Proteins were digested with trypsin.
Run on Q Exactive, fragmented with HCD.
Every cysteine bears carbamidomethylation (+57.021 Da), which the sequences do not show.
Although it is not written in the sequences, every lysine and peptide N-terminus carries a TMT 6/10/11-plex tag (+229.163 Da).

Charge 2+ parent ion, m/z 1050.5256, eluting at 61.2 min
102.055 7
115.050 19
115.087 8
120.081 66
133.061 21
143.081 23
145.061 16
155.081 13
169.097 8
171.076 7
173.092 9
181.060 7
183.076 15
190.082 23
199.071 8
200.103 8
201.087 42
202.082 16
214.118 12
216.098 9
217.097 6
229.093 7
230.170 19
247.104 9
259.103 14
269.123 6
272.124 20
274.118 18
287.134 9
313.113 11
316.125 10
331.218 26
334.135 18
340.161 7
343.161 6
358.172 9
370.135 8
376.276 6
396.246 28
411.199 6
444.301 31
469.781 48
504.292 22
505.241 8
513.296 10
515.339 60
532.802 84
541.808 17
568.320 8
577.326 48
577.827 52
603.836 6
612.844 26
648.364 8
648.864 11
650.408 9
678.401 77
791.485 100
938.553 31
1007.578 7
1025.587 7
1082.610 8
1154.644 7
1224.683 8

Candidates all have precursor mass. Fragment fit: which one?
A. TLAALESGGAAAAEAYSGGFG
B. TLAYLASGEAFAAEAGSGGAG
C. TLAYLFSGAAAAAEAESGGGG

TLAYLFSGAAAAAEAESGGGG, listed as C. Looking at matched b and y ions, we get 3 for A, 5 for B and 13 for C.

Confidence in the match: 99%
Ions assigned:
| m/z | ion |
|---|---|
| 791.485 | b5 |
| 678.401 | b4 |
| 120.081 | immonium F |
| 515.339 | b3 |
| 444.301 | b2 |
| 938.553 | b6 |
| 331.218 | b1 |
| 190.082 | y3 |
| 133.061 | y2 |
| 272.124 | int AAE |
| 115.050 | y2-H2O |
| 230.170 | cleaved tag |
| 334.135 | y5 |
| 202.082 | int SGG |
| 259.103 | int SGGG |
| 214.118 | int AAA |
| 316.125 | y5-H2O |
| 247.104 | y4 |
| 216.098 | int SGA |
| 287.134 | int SGAA |
| 650.408 | a4 |
| 200.103 | int GAA |
| 1224.683 | b10 |
| 1082.610 | b8 |
| 102.055 | immonium E |
| 229.093 | y4-H2O |
| 1007.578 | b7-H2O |
| 1025.587 | b7 |
| 343.161 | int AAAE |